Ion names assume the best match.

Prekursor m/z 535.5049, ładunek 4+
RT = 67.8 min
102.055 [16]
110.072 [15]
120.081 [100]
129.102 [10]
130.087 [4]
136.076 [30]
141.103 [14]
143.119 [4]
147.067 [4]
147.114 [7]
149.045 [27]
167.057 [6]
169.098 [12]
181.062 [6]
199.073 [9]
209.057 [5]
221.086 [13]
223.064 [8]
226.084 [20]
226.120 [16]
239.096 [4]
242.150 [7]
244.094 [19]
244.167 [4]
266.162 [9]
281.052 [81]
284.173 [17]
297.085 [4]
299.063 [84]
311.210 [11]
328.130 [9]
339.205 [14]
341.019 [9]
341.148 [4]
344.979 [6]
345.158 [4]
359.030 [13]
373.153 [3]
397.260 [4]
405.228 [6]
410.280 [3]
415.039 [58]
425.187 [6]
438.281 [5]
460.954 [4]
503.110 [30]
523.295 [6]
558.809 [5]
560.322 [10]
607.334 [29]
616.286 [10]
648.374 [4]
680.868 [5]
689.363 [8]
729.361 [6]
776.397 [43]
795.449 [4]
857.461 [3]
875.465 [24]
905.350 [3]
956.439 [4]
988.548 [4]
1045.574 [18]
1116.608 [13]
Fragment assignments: 102.055 [imm. E]; 110.072 [imm. H]; 120.081 [imm. F]; 129.102 [y1-H2O]; 130.087 [y1-NH3]; 136.076 [imm. Y]; 147.114 [y1]; 242.150 [y4-H2O^2+]; 244.167 [y2]; 648.374 [y5]; 795.449 [y6]; 956.439 [y14^2+]
Candidates:
- INDFHDEFYYFFEKPK: 90%
Modified residues: none
Calculated mass: 2137.9785 Da
Precursor error: +5.6 ppm
Share of listed intensity explained: 22%
Protein: Glutamate--tRNA ligase, mitochondrial (MSE1, P48525)
Location: 420-435
Species: Saccharomyces cerevisiae

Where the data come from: Taxonomy: Saccharomyces cerevisiae. Sample details: material: mitochondria; genotype: fmp40 deletion; method: Orbitrap Exploris 480, DDA positive mode. Digestion enzyme: trypsin. Fragmentation by HCD.